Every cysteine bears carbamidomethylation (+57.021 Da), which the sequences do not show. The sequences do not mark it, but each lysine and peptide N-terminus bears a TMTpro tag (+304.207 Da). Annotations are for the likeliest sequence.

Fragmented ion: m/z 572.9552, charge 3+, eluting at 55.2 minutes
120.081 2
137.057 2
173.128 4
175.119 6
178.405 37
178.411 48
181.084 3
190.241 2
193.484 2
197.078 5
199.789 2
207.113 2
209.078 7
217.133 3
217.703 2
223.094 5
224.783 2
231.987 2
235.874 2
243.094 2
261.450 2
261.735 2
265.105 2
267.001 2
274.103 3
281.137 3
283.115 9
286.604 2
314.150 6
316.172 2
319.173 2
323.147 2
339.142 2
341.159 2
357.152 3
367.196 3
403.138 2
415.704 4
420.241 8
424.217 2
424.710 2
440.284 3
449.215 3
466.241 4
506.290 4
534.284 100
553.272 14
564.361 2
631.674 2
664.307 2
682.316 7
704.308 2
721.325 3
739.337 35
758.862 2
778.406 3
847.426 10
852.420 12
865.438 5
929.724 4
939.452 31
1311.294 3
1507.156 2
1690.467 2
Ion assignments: 120.081 -> imm. F | 175.119 -> y1 | 274.103 -> GES internal | 319.173 -> y3 | 420.241 -> b1 | 449.215 -> y4-NH3 | 466.241 -> y4 | 506.290 -> a2 | 534.284 -> b2 | 553.272 -> y5 | 664.307 -> y6-H2O | 682.316 -> y6 | 721.325 -> y7-H2O | 739.337 -> y7 | 778.406 -> b4 | 847.426 -> b5-H2O | 852.420 -> y8 | 865.438 -> b5 | 939.452 -> y9
Candidate sequences: {"DNPFSLGESFGSR": 0.99}
PTMs: only the fixed ones; Molecular formula: C69[13C]7H114N18[15N]2O25; Calculated mass: 1715.8440 Da; Explained intensity: 56%; Cleavages seen: 10 of 12; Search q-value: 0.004; Protein: ADP-ribosylation factor GTPase-activating protein 2 (ARFGAP2, Q8N6H7); Location: 360-372; Protein's organism: Homo sapiens; Stretches of unproven order: P3-F4, G11-S12

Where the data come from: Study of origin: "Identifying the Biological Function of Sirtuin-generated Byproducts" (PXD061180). Sample origin: Homo sapiens. Recorded for this sample: strain: HCT116; material: cell lysate; extract: soluble fraction after 48-58 °C heat gradient; multiplexed treatments: water control, O-acetyl-ADP-ribose, ADP-ribose, nicotinamide, NAD, AMP (1 mM each). The enzyme used for digestion was trypsin. These are HCD spectra acquired on Orbitrap Fusion Lumos.